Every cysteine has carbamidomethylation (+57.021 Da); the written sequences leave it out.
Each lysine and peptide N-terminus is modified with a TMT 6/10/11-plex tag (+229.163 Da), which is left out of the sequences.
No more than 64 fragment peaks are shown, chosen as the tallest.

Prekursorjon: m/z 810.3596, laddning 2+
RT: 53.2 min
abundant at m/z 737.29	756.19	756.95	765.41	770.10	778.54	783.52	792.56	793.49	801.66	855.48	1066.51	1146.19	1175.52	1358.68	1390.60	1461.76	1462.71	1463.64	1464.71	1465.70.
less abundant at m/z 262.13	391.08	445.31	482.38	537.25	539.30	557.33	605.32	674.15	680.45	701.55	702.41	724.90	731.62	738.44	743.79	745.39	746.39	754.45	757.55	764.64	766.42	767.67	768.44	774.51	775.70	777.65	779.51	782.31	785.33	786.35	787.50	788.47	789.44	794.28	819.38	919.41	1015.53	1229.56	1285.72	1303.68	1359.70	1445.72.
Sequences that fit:
  SQCCPGFYESR	99%
Formula: C65[13C]4H103N18[15N]O22S2
Protein match: Multiple epidermal growth factor-like domains protein 10 (Megf10, Q6DIB5)
Protein positions: 92-102
Peak annotations:
* 262.13 = y2+
* 855.48 = y7+
* 1015.53 = y8+
* 1175.52 = y9+
* 1303.68 = y10+
* 445.31 = b2+
* 605.32 = b3+
* 765.41 = b4+
* 919.41 = b6+
* 1066.51 = b7+
* 1229.56 = b8+
* 1358.68 = b9+
* 1445.72 = b10+
* 537.25 = y4-NH3+
* 801.66 = precursor-H2O++
* 766.42 = b4+ 13C
* 1359.70 = b9+ 13C

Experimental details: The biological source of the sample is Mus musculus. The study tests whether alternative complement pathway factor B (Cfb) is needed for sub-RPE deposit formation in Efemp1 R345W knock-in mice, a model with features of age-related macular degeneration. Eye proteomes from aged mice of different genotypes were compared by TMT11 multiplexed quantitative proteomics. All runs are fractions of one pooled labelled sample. The peptides result from digestion with trypsin. Spectra from Orbitrap Fusion Lumos, fragmentation method CID. The fragment scans are low resolution (about ±0.5 m/z).